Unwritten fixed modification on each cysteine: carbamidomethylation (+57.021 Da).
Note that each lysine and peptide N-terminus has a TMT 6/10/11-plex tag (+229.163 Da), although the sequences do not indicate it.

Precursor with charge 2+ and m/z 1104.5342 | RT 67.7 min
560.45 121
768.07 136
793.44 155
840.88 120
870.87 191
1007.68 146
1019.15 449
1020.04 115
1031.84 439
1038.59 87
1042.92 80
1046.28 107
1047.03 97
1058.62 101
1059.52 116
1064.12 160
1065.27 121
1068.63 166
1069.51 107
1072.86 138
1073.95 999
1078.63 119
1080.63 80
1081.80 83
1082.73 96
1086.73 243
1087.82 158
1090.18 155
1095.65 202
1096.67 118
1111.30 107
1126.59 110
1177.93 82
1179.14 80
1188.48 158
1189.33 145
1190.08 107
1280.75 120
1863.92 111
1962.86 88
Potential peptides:
1. NAHSATTW(+15.99)SGQYVGGAEAR [20%]
2. NAH(+15.99)SATTWSGQYVGGAEAR [15%]
3. none of these [65%]
The doubt is over which residue is modified.
Peak identities, taking the likeliest candidate: 560.45 = y6; 793.44 = b6-18; 1007.68 = y10; 1086.73 = a8; 1095.65 = p-18^2; 1962.86 = b17

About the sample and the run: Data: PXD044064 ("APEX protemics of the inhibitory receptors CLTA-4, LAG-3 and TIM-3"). The sample originates from Mus musculus. Sample details: strain: CL4 TCR transgenic BALB/c; material: CD8+ cytotoxic T cells; medium: IL-2 medium; extract: streptavidin pull-down of APEX2 biotinylated proteins. Digestion enzyme: trypsin. Instrument used: Orbitrap Fusion. Fragmentation used: CID. Low-resolution MS/MS; allow 0.5 m/z on fragment masses.